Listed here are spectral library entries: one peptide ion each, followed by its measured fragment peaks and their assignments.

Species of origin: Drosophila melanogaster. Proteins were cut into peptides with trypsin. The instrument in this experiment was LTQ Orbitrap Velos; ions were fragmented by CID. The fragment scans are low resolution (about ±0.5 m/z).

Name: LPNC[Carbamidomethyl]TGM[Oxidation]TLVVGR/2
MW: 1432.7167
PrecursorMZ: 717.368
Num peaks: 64
232.3 7 y2
253.2 4
331.3 10 y3
372.2 4
388.4 4
430.4 7 y4
496.3 4
512.3 5
517.3 5
543.4 6 y5
567.2 4
580.3 4
597.5 4
616.4 5
626.5 4 y6-H2O
629.0 26
631.0 4
644.4 9 y6
645.3 4 y6 M+1
650.2 10
652.1 13
653.0 10
661.0 66 y12^2
663.2 4
664.2 4
676.7 14
677.6 4
680.4 13
685.5 100
686.6 6
687.4 10
688.4 5
727.5 7
755.4 13
784.5 11
791.4 5 y7
809.5 6
818.5 10
848.5 16 y8
849.4 7 y8 M+1
855.3 4
868.5 6
885.5 11
919.5 19
920.4 7
923.4 15
949.5 20 y9
950.5 8 y9 M+1
996.5 6
1045.4 6
1046.5 5
1052.4 6
1089.5 7
1103.3 5
1109.5 13 y10
1110.5 5 y10 M+1
1146.5 5
1147.6 5
1159.5 5
1165.5 16
1202.6 4 b11
1223.6 13 y11
1224.6 7 y11 M+1
1260.5 6
Match probability: 0.99